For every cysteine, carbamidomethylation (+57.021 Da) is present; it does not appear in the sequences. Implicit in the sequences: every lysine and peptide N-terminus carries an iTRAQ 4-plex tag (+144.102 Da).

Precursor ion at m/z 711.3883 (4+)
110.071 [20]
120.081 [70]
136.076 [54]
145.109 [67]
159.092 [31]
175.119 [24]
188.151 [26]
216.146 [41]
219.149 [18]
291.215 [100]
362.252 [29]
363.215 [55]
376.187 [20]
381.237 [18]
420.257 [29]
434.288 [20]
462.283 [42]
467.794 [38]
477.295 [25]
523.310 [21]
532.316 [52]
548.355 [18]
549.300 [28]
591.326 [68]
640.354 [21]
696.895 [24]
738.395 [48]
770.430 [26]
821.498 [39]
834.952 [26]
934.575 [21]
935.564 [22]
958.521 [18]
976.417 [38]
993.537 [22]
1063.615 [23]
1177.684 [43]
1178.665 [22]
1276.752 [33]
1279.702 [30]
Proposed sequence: AGQTVTVWAANAGVTASPPTDLIWK
Match probability: 0.60
Competing matches: none of these (0.40)
Observed mass: 2841.524 Da
Peak assignments: {"intact tag": 145.109, "immonium W": 159.092, "a1": 188.151, "b1": 216.146, "y1": 291.215, "y2": 477.295}

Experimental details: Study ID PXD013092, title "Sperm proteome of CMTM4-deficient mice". Source species: Mus musculus. Conditions of this sample: material: sperm; itraq mix: Cmtm4 knockout and wild type. The peptides come from proteins digested with trypsin. Spectrometer: Q Exactive.